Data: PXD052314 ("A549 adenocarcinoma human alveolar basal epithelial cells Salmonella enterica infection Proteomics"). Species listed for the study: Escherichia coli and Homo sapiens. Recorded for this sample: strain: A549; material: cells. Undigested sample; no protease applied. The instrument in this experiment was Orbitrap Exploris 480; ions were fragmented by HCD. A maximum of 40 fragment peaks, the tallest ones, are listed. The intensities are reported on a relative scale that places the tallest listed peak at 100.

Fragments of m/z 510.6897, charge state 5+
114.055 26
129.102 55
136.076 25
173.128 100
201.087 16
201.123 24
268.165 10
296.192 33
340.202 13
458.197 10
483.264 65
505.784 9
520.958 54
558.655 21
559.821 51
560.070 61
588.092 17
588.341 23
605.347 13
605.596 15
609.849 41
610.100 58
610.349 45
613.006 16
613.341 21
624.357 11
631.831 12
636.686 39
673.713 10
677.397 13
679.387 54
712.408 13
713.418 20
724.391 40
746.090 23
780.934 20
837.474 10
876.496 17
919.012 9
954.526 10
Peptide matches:
* (ac)-ASLTVKAYLLGKEDAAREIRRF (confidence 99%)
PTMs: acetylation on the N-terminus
Chemical formula: C114H189N33O33
Monoisotopic mass: 2548.4126 Da
Error: -0.2 ppm
Bond coverage: 13 of 21
Protein match: Sequestosome-1 (SQSTM1, Q13501)
Position in protein: 2-23
Neutral mass: 2548.412 Da
What each peak is:
ion	m/z
y4++	296.192
y8+++	340.202
y10++	631.831
y12++	724.391
y12+++	483.264
y13++	780.934
y13+++	520.958
y14+++	558.655
y15++	919.012
y15+++	613.006
y16++	954.526
y16+++	636.686
y17+++	679.387
y18+++	712.408
y19+++	746.090
b1	114.055
b2	201.087
b7	713.418
int(SL-CO)	173.128
int(SL)	201.123
immonium Y	136.076
y15+++ iso1	613.341